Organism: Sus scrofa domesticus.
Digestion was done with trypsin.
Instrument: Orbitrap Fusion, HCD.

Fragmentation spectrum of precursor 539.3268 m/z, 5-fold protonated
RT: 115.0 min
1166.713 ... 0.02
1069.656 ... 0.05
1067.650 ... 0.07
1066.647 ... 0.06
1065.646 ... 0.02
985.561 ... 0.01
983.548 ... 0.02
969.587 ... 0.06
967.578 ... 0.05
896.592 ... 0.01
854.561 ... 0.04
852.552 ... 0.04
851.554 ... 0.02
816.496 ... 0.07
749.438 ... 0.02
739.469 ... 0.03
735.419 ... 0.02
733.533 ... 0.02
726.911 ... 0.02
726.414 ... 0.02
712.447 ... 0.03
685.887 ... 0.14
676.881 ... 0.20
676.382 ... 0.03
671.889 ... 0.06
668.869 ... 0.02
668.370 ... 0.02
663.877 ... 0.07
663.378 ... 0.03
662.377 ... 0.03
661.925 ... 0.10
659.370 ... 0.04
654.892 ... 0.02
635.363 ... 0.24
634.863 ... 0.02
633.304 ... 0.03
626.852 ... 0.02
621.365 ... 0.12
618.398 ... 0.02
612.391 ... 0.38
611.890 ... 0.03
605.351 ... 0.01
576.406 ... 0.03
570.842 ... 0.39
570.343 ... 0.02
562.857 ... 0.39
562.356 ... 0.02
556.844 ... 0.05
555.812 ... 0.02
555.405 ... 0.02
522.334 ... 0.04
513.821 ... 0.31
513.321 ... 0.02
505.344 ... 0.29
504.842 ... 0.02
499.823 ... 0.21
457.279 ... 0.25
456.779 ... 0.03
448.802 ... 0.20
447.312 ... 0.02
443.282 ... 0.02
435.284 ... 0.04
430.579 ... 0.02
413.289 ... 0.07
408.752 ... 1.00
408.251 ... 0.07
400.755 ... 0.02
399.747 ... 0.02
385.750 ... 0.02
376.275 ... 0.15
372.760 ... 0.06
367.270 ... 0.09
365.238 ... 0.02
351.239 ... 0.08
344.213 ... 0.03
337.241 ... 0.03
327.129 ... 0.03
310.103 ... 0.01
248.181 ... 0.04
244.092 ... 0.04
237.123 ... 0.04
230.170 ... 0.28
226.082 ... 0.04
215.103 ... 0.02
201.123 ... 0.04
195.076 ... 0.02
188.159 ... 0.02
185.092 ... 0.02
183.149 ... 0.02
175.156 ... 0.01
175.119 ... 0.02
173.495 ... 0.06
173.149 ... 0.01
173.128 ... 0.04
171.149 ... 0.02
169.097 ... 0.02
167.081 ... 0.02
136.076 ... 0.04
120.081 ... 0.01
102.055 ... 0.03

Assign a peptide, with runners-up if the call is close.
(tmt)-NK(tmt)DPLNETVVDLYK(tmt)K(tmt) (prob. 99%)

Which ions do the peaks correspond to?
m/z 376.275: y1
m/z 733.533: y2
m/z 367.270: y2²⁺
m/z 896.592: y3
m/z 448.802: y3²⁺
m/z 505.344: y4²⁺
m/z 562.857: y5²⁺
m/z 612.391: y6²⁺
m/z 661.925: y7²⁺
m/z 712.447: y8²⁺
m/z 344.213: b1
m/z 351.239: b2²⁺
m/z 816.496: b3
m/z 408.752: b3²⁺
m/z 457.279: b4²⁺
m/z 513.821: b5²⁺
m/z 570.842: b6²⁺
m/z 635.363: b7²⁺
m/z 685.887: b8²⁺
m/z 735.419: b9²⁺
m/z 399.747: b3-H2O²⁺
m/z 626.852: b7-NH3²⁺
m/z 676.881: b8-H2O²⁺
m/z 726.414: b9-H2O²⁺
m/z 726.911: b9-NH3²⁺
m/z 173.128: int TV-CO
m/z 201.123: int TV
m/z 215.103: int VD
m/z 226.082: int NE-H2O
m/z 244.092: int NE
m/z 570.343: int K(tmt)DP
m/z 749.438: int DLYK(tmt)
m/z 102.055: imm E
m/z 136.076: imm Y
m/z 230.170: intact tag

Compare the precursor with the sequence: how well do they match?
The theoretical m/z is 539.3269, which gives an error of -0.2 ppm.

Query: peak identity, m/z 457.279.
Ion: b4²⁺. m/z: 457.279. Corresponds to the first 4 residues (NKDP), charge 2+.

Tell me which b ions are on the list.
b1, b2, b3, b4, b5, b6, b7, b8 and b9.

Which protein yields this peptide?
Myosin-7 (MYH7, P79293), residues 597 to 611; it is shared, with other genes numbering 15.